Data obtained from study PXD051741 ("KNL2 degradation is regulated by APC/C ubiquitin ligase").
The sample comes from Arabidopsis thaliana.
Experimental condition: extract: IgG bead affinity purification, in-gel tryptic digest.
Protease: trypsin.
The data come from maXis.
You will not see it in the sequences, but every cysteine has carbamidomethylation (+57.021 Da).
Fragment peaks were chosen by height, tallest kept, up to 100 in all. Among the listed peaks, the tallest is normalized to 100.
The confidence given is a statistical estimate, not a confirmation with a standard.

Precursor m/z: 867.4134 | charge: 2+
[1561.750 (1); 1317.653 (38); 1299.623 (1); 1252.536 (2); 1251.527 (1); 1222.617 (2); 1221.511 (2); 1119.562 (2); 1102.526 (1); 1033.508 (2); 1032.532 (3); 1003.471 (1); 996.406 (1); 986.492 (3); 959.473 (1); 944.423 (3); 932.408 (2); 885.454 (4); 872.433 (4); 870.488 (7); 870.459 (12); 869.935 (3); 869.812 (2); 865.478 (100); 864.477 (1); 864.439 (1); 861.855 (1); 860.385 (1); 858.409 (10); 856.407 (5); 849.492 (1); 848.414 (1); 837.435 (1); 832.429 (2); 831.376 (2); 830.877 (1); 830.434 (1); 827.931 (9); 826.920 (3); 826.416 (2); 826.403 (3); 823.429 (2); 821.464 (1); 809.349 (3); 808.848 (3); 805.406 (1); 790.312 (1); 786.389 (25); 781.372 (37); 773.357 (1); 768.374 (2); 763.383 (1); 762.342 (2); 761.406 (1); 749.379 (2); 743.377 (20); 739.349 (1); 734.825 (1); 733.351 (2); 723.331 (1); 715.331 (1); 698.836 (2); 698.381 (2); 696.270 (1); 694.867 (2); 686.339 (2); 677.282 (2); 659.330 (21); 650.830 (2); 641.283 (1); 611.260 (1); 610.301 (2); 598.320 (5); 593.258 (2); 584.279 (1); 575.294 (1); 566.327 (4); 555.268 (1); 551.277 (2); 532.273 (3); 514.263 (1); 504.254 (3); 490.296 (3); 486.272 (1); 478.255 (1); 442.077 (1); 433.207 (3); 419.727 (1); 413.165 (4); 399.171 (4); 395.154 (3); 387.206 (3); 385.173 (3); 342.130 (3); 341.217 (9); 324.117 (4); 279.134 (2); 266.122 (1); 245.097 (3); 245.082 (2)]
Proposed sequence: ATPM(ox)PSFYQEPQPPK (fairly confident)
Monoisotopic mass: 1732.8131 Da
Matched intensity: 28%
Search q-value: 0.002
Measured neutral mass: 1732.812 Da
Order not fixed by the main ion series: A1-T2, P3-M4, P5-F7, Q9-E10, P11-Q12, P13-K15
Matched peaks:
341.217: y_3
566.327: y_5
823.429: y_7
986.492: y_8
1317.653: y_11
659.330: y_11 2+
1561.750: y_13
781.372: y_13 2+
805.406: y_7-H2O
1299.623: y_11-H2O
399.171: b_4-H2O
858.409: precursor-H2O 2+